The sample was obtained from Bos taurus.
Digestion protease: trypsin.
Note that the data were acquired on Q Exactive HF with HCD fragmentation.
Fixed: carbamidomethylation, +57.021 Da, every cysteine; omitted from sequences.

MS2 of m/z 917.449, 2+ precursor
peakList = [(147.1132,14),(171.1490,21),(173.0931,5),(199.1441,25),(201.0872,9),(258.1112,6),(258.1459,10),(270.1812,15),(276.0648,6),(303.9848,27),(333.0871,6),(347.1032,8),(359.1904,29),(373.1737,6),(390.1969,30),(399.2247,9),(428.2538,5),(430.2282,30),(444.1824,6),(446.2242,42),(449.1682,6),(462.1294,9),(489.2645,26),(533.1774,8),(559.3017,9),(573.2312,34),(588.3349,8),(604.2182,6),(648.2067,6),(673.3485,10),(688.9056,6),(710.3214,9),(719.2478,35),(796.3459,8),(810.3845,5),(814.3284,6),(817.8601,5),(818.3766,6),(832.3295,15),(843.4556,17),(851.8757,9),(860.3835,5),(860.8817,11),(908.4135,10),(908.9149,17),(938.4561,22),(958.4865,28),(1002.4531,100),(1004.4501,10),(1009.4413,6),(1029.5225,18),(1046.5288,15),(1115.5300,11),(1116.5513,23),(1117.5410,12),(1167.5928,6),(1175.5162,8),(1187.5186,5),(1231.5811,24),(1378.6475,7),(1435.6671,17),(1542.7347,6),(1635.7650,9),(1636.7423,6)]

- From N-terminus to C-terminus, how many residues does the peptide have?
  18 residues.

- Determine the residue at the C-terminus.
  The residue is lysine (K).

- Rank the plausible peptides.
  * VVAEGFDSAN(+0.98)GINISPDK - secure

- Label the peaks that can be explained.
  147.1132: y1
171.1490: a2
199.1441: b2
270.1812: b3
359.1904: y3
399.2247: b4
446.2242: y4
449.1682: int(EGFD)
559.3017: y5
673.3485: y6
818.3766: y16²⁺
843.4556: y8
958.4865: y9
1029.5225: y10
1116.5513: y11
1231.5811: y12
1378.6475: y13
1435.6671: y14
1635.7650: y16

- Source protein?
  Serum paraoxonase/arylesterase 2 (PON2, Q58DS7), residues 214 to 231.

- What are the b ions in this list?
  b2, b3 and b4.

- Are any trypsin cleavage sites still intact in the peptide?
  None.